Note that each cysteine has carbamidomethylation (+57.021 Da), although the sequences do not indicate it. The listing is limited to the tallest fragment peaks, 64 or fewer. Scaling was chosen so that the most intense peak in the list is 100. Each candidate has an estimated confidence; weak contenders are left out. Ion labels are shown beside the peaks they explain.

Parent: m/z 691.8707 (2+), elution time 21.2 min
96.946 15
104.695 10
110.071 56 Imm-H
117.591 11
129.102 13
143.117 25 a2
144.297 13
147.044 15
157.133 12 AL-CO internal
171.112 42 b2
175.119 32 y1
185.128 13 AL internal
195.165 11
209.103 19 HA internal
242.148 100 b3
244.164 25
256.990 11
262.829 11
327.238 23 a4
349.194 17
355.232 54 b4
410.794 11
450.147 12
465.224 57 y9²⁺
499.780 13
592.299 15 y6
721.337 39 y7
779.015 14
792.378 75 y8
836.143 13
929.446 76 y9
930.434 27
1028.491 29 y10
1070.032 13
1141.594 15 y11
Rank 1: AVALVHAETSTGAR
Probability correct: 99%
Mods: none; Monoisotopic mass: 1381.7314 Da; Precursor error: -3.3 ppm; Explained intensity: 73%; From protein: Purine catabolism protein PucG (pucG, A0A0K2G960); Taxon: Nitrospira moscoviensis

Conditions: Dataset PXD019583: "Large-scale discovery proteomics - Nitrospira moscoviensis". organism=Nitrospira moscoviensis. Recorded for this sample: run type: fraction series; strain: M-1; genome: NZ_CP011801.1; material: cells; medium: NOB mineral salts medium with nitrite; setting: membrane bioreactor, steady state; extract: soluble protein fraction, high pH reversed-phase fractionated; fraction: high pH fraction 3. enzyme=trypsin. Acquisition was done on Q Exactive.